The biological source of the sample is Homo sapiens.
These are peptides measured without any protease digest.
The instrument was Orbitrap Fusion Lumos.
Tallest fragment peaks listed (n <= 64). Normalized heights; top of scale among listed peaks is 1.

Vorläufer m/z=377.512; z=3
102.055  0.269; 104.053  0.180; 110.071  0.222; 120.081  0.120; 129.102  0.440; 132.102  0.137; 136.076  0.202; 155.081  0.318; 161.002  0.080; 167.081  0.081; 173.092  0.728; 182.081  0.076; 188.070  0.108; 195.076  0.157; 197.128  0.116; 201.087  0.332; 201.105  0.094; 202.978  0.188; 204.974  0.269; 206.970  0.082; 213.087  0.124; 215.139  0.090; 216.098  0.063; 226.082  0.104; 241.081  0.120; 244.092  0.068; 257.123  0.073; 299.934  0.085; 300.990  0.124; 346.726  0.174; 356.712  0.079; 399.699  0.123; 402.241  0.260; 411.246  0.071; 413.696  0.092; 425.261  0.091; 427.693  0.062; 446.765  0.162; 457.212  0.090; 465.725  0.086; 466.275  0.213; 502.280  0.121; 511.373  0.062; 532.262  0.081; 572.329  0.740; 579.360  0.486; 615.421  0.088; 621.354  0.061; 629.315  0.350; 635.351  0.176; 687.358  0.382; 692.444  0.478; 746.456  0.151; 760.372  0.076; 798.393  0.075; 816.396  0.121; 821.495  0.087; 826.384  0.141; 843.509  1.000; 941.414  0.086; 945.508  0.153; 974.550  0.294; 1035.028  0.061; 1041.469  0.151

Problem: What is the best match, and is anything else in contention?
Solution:
1. AENEDFRHL	secure, 99%

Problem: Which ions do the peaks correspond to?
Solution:
572.329  y4
173.092  a2
687.358  y5
201.087  b2
102.055  Imm-E
110.071  Imm-H
1041.469  y8-H2O
132.102  y1
399.699  y6-H2O(2+)
816.396  y6
120.081  Imm-F
425.261  y3
457.212  y7-NH3(2+)
465.725  y7(2+)
798.393  y6-H2O

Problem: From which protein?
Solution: Synapsin-2 (SYN2, Q92777), residues 193 to 201.

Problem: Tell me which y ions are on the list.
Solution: y1, y3, y4, y5, y6 and y7.

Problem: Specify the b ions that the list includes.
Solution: b2.

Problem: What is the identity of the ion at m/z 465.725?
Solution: That peak, m/z 465.725, is y7(2+): the last 7 residues (NEDFRHL), charge 2+.